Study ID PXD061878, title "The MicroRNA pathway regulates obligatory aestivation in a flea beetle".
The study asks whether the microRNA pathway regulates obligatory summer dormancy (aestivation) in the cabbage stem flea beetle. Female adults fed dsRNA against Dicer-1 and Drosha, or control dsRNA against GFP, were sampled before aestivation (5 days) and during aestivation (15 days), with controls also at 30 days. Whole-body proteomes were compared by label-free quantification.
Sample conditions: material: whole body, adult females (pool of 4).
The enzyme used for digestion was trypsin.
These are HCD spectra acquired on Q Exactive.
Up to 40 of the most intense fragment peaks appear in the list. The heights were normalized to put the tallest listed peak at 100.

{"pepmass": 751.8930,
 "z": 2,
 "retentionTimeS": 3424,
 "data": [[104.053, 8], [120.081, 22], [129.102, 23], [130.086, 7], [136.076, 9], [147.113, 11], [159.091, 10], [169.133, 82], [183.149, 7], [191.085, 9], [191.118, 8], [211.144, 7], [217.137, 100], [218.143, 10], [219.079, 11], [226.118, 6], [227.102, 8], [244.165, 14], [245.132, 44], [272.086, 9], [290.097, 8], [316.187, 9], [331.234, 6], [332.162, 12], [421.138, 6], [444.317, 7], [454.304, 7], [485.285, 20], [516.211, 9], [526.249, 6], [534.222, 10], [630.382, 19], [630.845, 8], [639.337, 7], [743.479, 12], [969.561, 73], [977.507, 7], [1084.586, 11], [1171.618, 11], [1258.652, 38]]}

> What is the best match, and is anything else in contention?
LMSSDPELGELLAK
Assignment confidence: 99%
Runners-up: none in contention

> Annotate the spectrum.
Imm-M = 104.05, y1-H2O = 129.10, y1-NH3 = 130.09, y1 = 147.11, int MS-CO = 191.09, a2 = 217.14, int MS = 219.08, int PE = 227.10, b2 = 245.13, int SSD-H2O = 272.09, int SSD = 290.10, y3 = 331.23, b3 = 332.16, int MSSD = 421.14, y4 = 444.32, y9++ = 485.29, b5-H2O = 516.21, int PELGE = 526.25, b5 = 534.22, y6 = 630.38, int PELGEL = 639.34, y9 = 969.56, y10 = 1084.59, y11 = 1171.62, y12 = 1258.65

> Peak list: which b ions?
b2, b3 and b5.

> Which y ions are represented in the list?
y1, y3, y4, y6, y9, y10, y11 and y12.

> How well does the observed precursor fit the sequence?
Referenced to the computed m/z of 751.8922, the error is +1.1 ppm.

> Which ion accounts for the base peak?
Ion: a2. m/z: 217.137. Corresponds to the first 2 residues (LM), charge 1+, minus CO.